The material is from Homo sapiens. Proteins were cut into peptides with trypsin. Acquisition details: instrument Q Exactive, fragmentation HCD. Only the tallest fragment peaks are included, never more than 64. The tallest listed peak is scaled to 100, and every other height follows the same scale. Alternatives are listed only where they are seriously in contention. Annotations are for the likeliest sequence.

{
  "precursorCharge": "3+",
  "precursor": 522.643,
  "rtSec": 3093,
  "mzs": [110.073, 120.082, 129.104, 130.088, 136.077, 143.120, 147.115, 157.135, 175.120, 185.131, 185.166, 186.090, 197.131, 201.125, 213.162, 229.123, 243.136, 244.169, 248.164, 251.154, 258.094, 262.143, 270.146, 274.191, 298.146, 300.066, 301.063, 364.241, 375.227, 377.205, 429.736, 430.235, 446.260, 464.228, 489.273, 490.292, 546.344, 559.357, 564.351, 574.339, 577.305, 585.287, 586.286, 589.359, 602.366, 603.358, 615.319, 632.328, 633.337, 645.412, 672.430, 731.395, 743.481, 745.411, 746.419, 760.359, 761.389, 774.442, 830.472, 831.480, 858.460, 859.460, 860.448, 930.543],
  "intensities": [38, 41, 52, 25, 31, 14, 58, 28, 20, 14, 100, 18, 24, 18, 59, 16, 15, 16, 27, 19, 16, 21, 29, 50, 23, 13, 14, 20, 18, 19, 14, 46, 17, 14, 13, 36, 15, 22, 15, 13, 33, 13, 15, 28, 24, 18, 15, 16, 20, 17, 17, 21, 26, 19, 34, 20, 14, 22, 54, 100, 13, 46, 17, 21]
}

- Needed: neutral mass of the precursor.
  The neutral mass is 1564.907 Da, from (m/z − 1.00728) × 3.

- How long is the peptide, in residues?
  14 amino acid residues.

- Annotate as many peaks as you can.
  y1 147.115, y2 248.164, y3 377.205, y4 490.292, y5 589.359, y7 774.442, b2 251.154, b3 364.241, b5 564.351, b9^2 489.273, y1-H2O 129.104, y1-NH3 130.088, b5-H2O 546.344, b6-H2O 645.412, b8-H2O 831.480, immonium H 110.073

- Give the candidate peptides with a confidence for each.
  LHLLSVEGQVIETK
Reliability: 99%

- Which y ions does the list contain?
  y1, y2, y3, y4, y5 and y7.